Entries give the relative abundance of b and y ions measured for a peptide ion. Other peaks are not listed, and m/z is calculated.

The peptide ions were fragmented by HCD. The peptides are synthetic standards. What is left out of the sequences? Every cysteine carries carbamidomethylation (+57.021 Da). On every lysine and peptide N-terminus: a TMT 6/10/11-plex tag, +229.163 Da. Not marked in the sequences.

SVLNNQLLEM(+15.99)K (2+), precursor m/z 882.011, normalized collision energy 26
317.202	50	b1
376.276	100	y1
416.271	100	b2
523.311	50	y2
529.355	100	b3
643.398	50	b4
652.354	50	y3
757.441	50	b5
765.438	50	y4
885.499	50	b6
998.583	100	b7
1111.667	50	b8
1234.666	50	y8
1240.710	100	b9

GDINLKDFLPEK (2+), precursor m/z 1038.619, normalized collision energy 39
287.192	5	b1
376.276	53	y1
402.219	49	b2
505.318	5	y2
515.303	11	b3
550.347	3	b6^2
602.371	100	y3
607.861	32	b7^2
629.346	27	b4
667.908	6	y7^2
681.395	14	b8^2
715.455	14	y4
724.450	7	y8^2
737.937	10	b9^2
742.430	11	b5
781.471	3	y9^2
838.013	9	y10^2
850.985	2	b11^2
862.524	16	y5
895.527	1	y11^2
977.551	7	y6
1099.688	8	b6
1214.714	28	b7
1334.808	4	y7
1361.783	10	b8
1447.892	3	y8
1474.867	8	b9

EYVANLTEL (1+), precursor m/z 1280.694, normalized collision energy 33
359.213	43	b1
522.276	82	b2
621.345	91	b3
692.382	69	b4
806.425	100	b5
919.509	51	b6
1020.556	25	b7
1149.599	17	b8

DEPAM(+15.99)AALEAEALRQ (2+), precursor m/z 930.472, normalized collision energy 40
147.076	7	y1
303.178	8	y2
345.197	100	b1
416.262	5	y3
474.240	71	b2
487.299	29	y4
571.292	14	b3
616.341	4	y5
642.330	21	b4
687.378	27	y6
789.365	4	b5
816.421	6	y7
860.402	3	b6
929.505	7	y8
931.439	6	b7
1000.542	10	y9
1044.523	1	b8
1071.579	15	y10